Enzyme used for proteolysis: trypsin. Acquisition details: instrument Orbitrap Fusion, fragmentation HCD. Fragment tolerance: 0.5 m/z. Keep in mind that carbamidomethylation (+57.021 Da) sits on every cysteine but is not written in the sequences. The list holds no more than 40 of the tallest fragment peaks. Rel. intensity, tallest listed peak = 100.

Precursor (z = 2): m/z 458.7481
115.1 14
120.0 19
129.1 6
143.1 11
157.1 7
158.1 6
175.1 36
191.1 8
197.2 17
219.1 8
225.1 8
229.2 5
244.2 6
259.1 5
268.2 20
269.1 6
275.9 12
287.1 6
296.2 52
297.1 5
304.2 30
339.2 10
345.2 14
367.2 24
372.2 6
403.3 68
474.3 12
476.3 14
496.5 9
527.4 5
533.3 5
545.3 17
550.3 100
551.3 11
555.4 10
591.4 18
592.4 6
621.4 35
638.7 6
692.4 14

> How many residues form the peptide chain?
Length: 8 residues.

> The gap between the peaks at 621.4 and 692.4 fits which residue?
A gap of 71.0 fits alanine (A), residue mass 71.0.

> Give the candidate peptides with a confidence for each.
(pyro)-QLAAFVER
P(correct): 0.99
Not ruled out: none

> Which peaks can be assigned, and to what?
550.3 y4, 403.3 y3, 296.2 b3, 175.1 y1, 621.4 y5, 304.2 y2, 367.2 b4, 268.2 a3, 120.0 Imm-F, 197.2 a2, 692.4 y6, 275.9 y4^2, 551.3 y4 13C, 339.2 a4, 225.1 b2, 157.1 y1-H2O, 287.1 y2-NH3, 533.3 y4-NH3